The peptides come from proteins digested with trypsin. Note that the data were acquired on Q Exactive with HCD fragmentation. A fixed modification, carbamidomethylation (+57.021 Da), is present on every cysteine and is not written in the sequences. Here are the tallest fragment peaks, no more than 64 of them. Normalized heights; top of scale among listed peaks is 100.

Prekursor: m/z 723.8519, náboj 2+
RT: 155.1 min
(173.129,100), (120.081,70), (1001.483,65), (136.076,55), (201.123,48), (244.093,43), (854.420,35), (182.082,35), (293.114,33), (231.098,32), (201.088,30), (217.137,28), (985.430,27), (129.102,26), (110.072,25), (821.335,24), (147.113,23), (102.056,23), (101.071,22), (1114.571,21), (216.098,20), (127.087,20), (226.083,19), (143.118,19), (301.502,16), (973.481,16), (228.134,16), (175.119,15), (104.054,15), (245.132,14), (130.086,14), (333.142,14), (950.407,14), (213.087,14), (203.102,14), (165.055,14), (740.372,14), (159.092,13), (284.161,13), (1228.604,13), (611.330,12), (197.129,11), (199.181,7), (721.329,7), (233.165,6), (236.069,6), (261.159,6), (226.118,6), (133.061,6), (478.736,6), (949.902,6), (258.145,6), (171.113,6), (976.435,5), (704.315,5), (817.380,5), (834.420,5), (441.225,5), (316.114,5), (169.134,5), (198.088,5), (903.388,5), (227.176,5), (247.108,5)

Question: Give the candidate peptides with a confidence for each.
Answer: GVFHGIENFINEA [98%]

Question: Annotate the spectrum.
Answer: 120.081 = immonium F, 1001.483 = b9, 854.420 = b8, 201.088 = y2-H2O, 129.102 = a2, 110.072 = immonium H, 102.056 = immonium E, 1114.571 = b10, 333.142 = y3, 740.372 = b7, 1228.604 = b11, 611.330 = b6, 441.225 = b4, 316.114 = y3-NH3

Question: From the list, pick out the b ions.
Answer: b4, b6, b7, b8, b9, b10 and b11.